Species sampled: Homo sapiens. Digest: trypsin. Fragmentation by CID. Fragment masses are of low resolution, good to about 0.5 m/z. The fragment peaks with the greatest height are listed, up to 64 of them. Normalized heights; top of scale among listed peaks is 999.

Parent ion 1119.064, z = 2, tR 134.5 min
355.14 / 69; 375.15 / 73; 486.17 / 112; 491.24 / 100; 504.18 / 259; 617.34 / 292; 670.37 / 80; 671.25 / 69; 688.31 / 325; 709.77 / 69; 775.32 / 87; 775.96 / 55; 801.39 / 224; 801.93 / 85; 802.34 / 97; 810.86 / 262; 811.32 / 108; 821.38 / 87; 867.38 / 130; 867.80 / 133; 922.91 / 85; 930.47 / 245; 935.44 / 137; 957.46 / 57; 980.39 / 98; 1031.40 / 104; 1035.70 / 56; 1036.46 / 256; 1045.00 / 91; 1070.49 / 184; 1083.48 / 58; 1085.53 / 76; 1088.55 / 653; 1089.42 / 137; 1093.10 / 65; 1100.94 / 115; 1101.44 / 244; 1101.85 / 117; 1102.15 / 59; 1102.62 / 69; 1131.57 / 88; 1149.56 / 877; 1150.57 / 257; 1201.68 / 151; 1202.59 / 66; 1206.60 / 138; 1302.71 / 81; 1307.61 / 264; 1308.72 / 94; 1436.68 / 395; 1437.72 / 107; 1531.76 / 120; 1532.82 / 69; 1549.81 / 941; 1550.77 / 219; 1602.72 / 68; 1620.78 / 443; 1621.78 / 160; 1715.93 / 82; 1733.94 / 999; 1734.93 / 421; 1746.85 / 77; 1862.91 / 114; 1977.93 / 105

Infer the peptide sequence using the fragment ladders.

The neutral mass calculated from the precursor m/z 1119.064 and charge 2+ is 2236.113 Da.

The y-ion series, read from the C-terminus, with a start of 19.018 (water plus a proton):
y ion 375.15: +356.13 = a gap of unknown composition
y ion 504.18: +129.03 = E
y ion 617.34: +113.16 = L/I
y ion 688.31: +70.97 = A
y ion 801.39: +113.08 = L/I
y ion 930.47: +129.08 = E
y ion 1031.40: +100.93 = T
y ion 1088.55: +57.15 = G
y ion 1201.68: +113.13 = L/I
y ion 1302.71: +101.03 = T
y ion 1531.76: +229.05 = a gap that fits D + N, or Q + T (order open)
y ion 1746.85: +215.09 = a gap that fits N + T, or Q + S (order open)
Step from the last y ion to MH+: 490.27 = W with the terminal +304.21

b ladder, starting at 1.007 for a proton, read from the N-terminus:
b1 491.24: +490.23 = W with the terminal +304.21
b ion 821.38: +330.14 = a gap of unknown composition
b ion 935.44: +114.06 = N
b ion 1036.46: +101.02 = T
b ion 1149.56: +113.10 = L/I
b ion 1206.60: +57.04 = G
b ion 1307.61: +101.01 = T
b ion 1436.68: +129.07 = E
b ion 1549.81: +113.13 = L/I
b ion 1620.78: +70.97 = A
b ion 1733.94: +113.16 = L/I
b ion 1862.91: +128.97 = E
b ion 1977.93: +115.02 = D
Last b ion to whole peptide (MH+, less water): 241.18 = a gap that fits L/I + Q (order open)

Across the two ladders, b 821.38 to the complement of y 1531.76: 115.01 = D

The steps fix (tmtpro)-W[gap 215.09]DNTLGTELALED[gap 241.18], where a mass stands for residues that they leave open. L is written for L/I.

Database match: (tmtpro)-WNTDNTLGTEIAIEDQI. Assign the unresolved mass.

NT accounts for the 215.09 gap (calc. 215.091).
QI accounts for the 241.18 gap (calc. 241.143).
Calculated mass 2236.118 Da; observed 2236.113 Da.

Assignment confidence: 0.99
Peak annotations: y3 = 375.15, y4-H2O = 486.17, b1 = 491.24, y4 = 504.18, y5 = 617.34, y6-H2O = 670.37, y6 = 688.31, y7 = 801.39, b4 = 821.38, y8 = 930.47, b5 = 935.44, y9 = 1031.40, b6 = 1036.46, y10-H2O = 1070.49, y10 = 1088.55, y10+i = 1089.42, b7-H2O = 1131.57, b7 = 1149.56, b7+i = 1150.57, y11 = 1201.68, y11+i = 1202.59, b8 = 1206.60, y12 = 1302.71, b9 = 1307.61, b9+i = 1308.72, b10 = 1436.68, b10+i = 1437.72, y14 = 1531.76, b11 = 1549.81, b11+i = 1550.77, b12-H2O = 1602.72, b12 = 1620.78, b12+i = 1621.78, b13-H2O = 1715.93, b13 = 1733.94, b13+i = 1734.93, y16 = 1746.85, b14 = 1862.91, b15 = 1977.93